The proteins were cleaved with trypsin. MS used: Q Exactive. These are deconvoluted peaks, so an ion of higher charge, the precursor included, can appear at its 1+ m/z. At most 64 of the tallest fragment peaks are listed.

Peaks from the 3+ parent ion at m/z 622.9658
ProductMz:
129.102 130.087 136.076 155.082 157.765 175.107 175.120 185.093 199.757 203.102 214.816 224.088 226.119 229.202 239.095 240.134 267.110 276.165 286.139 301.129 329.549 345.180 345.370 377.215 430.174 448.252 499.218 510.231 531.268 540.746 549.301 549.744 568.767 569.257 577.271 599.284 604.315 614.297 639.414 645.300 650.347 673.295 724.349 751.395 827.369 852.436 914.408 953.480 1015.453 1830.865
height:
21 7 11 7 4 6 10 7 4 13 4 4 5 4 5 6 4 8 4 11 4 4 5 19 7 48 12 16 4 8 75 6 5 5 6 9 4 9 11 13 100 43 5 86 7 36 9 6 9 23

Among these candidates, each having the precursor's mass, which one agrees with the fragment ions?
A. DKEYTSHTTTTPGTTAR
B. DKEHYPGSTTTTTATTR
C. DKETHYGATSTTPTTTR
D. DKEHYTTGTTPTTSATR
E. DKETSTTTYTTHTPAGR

B, i.e. DKEHYPGSTTTTTATTR.

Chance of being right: 0.98
Interpreted peaks: 136.076: immonium Y; 155.082: int. PG; 175.107: int. TT-CO; 175.120: y1; 185.093: int. TT-H2O; 203.102: int. TT; 226.119: b2-H2O; 267.110: int. EH; 276.165: y2; 301.129: int. HY; 345.180: a3; 377.215: y3; 430.174: int. EHY; 448.252: y4; 499.218: b9-H2O 2+; 510.231: b4; 549.301: y5; 549.744: b10-H2O 2+; 645.300: a5; 650.347: y6; 673.295: b5; 751.395: y7; 827.369: b7; 852.436: y8; 914.408: b8; 1015.453: b9